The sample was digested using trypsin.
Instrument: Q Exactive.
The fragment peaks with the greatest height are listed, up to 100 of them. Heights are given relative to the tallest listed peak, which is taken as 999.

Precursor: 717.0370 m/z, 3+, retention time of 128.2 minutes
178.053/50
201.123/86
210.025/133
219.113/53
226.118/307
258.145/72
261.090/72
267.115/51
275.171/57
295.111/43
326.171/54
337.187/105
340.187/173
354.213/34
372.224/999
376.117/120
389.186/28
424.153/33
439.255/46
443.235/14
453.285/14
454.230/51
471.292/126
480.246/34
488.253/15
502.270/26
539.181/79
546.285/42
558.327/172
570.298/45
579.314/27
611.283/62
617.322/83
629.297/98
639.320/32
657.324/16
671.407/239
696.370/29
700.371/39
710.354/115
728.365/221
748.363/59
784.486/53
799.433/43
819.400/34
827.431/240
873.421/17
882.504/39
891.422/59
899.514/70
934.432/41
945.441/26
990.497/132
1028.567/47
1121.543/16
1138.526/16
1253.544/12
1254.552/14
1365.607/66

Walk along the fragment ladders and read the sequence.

The precursor sits at m/z 717.0370 with charge 3+, so the neutral mass is 2148.089 Da.

From a start of water plus a proton (19.018), the y ions read from the C-terminal end:
y2 275.171: +256.153 = tentatively K + Q, order unknown
y3 372.224: +97.053 = P
y4 471.292: +99.068 = V
y5 558.327: +87.035 = S
y6 671.407: +113.080 = L/I
y7 784.486: +113.079 = L/I
y8 899.514: +115.028 = D
y9 1028.567: +129.053 = E
Mass difference, last y ion to MH+: 1120.53 = a gap, left open

b series, N-terminal residue first, counted from a proton (1.007):
b ion 326.171: +325.164 = a gap, left open
b ion 439.255: +113.084 = L/I
b ion 570.298: +131.043 = M
b ion 657.324: +87.026 = S
b ion 728.365: +71.041 = A
b ion 827.431: +99.066 = V
b ion 990.497: +163.066 = Y
b ion 1121.543: +131.046 = M
b ion 1365.607: +244.064 = tentatively D + E, order unknown

Sequence with mass gaps: (325.164 Da)LMSAVYMEDLLSVP(256.153 Da). Any L could be I.

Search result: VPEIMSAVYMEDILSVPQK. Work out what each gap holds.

Gap 325.164 -> VPE (325.164)
Gap 256.153 -> QK (256.154)
The whole peptide comes to 2148.085 Da, against 2148.089 measured.

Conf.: secure
Peak assignments: 201.12 -> internal-LS | 226.12 -> internal-PQ | 258.15 -> y2-NH3 | 261.09 -> internal-ME | 267.12 -> internal-YM-CO | 275.17 -> y2 | 295.11 -> internal-YM | 326.17 -> b3 | 340.19 -> internal-PEI | 354.21 -> y3-H2O | 372.22 -> y3 | 376.12 -> internal-MED | 389.19 -> internal-MSAV | 424.15 -> internal-YME | 439.26 -> b4 | 453.29 -> y4-H2O | 471.29 -> y4 | 539.18 -> internal-YMED | 558.33 -> y5 | 570.30 -> b5 | 629.30 -> internal-PEIMSA | 639.32 -> b6-H2O | 657.32 -> b6 | 671.41 -> y6 | 700.37 -> a7 | 710.35 -> b7-H2O | 728.37 -> b7 | 784.49 -> y7 | 799.43 -> a8 | 827.43 -> b8 | 882.50 -> y8-NH3 | 899.51 -> y8 | 990.50 -> b9 | 1028.57 -> y9 | 1121.54 -> b10 | 1365.61 -> b12